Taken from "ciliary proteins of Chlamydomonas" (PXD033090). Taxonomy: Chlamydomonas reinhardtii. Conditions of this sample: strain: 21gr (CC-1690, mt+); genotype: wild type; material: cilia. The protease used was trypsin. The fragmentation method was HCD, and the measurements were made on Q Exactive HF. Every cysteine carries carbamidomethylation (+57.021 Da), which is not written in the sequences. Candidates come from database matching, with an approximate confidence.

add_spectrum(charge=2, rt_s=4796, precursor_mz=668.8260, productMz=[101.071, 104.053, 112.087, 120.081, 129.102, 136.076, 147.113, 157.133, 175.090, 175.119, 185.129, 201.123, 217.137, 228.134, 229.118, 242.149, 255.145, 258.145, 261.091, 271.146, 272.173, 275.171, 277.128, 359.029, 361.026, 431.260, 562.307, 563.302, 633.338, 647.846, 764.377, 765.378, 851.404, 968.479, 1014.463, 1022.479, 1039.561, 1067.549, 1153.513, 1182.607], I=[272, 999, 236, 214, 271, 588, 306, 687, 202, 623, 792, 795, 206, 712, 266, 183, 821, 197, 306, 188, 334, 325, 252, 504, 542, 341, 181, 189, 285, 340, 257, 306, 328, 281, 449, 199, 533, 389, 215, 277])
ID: LAMEQMAMGVQK
ID confidence: 99%
PTMs: none
Elemental formula: C55H97N15O17S3
Mass error: +1.9 ppm
Explained intensity: 32%
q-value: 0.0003
Protein match: Uncharacterized protein (CHLRE_13g564400v5, A8HRH3)
Taxon: Chlamydomonas reinhardtii
Peaks accounted for:
y1	147.113
y2	275.171
y4	431.260
y5	562.307
y6	633.338
y7	764.377
b2	185.129
y1-18	129.102
y2-17	258.145
a2	157.133
immonium Q	101.071
immonium M	104.053